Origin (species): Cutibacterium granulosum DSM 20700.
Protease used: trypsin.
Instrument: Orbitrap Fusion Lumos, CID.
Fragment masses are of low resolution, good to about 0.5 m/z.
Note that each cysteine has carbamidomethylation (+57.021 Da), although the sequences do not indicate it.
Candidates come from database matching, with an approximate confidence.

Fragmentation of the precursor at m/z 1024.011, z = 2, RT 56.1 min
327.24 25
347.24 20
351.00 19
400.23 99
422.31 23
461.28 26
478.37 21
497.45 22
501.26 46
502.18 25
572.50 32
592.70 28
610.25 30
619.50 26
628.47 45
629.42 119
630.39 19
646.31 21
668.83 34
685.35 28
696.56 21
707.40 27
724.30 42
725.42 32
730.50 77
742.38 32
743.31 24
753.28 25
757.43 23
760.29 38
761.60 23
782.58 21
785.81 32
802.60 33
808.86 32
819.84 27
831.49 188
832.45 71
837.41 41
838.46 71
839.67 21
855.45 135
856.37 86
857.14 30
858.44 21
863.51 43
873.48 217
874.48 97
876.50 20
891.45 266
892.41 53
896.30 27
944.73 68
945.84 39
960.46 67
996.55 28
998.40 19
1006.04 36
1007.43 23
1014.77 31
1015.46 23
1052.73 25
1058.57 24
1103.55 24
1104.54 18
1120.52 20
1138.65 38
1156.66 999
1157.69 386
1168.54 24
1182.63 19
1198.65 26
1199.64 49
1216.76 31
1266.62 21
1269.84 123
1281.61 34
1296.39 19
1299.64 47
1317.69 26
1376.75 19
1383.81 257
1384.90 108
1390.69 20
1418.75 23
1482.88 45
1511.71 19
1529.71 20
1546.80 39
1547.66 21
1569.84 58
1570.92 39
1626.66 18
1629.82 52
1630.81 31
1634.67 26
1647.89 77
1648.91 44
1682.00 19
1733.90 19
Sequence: ASTSMSVNLPDITTGATPGAR [firm]
Modifications: none
Bond coverage: 13 of 20
Protein: D-3-phosphoglycerate dehydrogenase (H641_02103, U1FE84)
Precursor neutral mass: 2046.007 Da
Order not fixed by the main ion series: A1-S4, P10-D11, P18-R21
Fragment matches: 400.23 y4 | 501.26 y5 | 572.50 y6 | 629.42 y7 | 730.50 y8 | 831.49 y9 | 944.73 y10 | 1156.66 y12 | 1269.84 y13 | 1383.81 y14 | 1482.88 y15 | 1569.84 y16 | 347.24 b4 | 478.37 b5 | 891.45 b9 | 1103.55 b11 | 1216.76 b12 | 1317.69 b13 | 1418.75 b14 | 1546.80 b16 | 1647.89 b17 | 1138.65 y12-H2O | 646.31 b7-H2O | 873.48 b9-H2O | 1198.65 b12-H2O | 1199.64 b12-NH3 | 1299.64 b13-H2O | 1629.82 b17-H2O | 863.51 a9 | 630.39 y7 13C | 832.45 y9 13C | 892.41 b9 13C | 945.84 y10 13C | 1104.54 b11 13C | 1157.69 y12 13C | 1384.90 y14 13C | 1547.66 b16 13C | 1570.92 y16 13C | 1648.91 b17 13C